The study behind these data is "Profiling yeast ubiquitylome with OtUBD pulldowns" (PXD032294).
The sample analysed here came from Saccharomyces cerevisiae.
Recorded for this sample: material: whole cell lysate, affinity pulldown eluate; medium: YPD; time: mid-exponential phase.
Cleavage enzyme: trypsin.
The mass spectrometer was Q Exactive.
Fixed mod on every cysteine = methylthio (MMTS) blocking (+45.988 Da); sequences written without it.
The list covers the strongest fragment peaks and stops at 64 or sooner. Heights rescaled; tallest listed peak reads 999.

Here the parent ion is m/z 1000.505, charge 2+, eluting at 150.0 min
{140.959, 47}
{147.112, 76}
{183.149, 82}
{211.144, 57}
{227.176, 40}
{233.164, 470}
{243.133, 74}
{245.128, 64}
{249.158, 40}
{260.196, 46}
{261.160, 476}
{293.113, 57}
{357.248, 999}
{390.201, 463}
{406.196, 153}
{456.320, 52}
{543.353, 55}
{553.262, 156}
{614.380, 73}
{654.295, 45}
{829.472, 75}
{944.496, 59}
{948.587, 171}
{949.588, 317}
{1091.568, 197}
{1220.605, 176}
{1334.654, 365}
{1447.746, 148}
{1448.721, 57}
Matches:
- FLEYLNEFDNTASVPLK, 99%
PTMs: none
Intensity explained: 85%
Backbone bonds with an ion: 14 of 16
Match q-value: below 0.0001
Protein's organism: Saccharomyces cerevisiae
Measured neutral mass: 1998.995 Da
Residues the ladder does not order: F1-L2, N10-T11
Annotated peaks:
{140.959, 47} none
{147.112, 76} y1+
{183.149, 82} internal PL-CO
{211.144, 57} internal PL
{227.176, 40} none
{233.164, 470} a2+
{243.133, 74} internal LE
{245.128, 64} none
{249.158, 40} none
{260.196, 46} y2+
{261.160, 476} b2+
{293.113, 57} internal EY
{357.248, 999} y3+
{390.201, 463} b3+
{406.196, 153} internal LEY
{456.320, 52} y4+
{543.353, 55} y5+
{553.262, 156} b4+
{614.380, 73} y6+
{654.295, 45} none
{829.472, 75} y8+
{944.496, 59} y9+
{948.587, 171} none
{949.588, 317} none
{1091.568, 197} y10+
{1220.605, 176} y11+
{1334.654, 365} y12+
{1447.746, 148} y13+
{1448.721, 57} none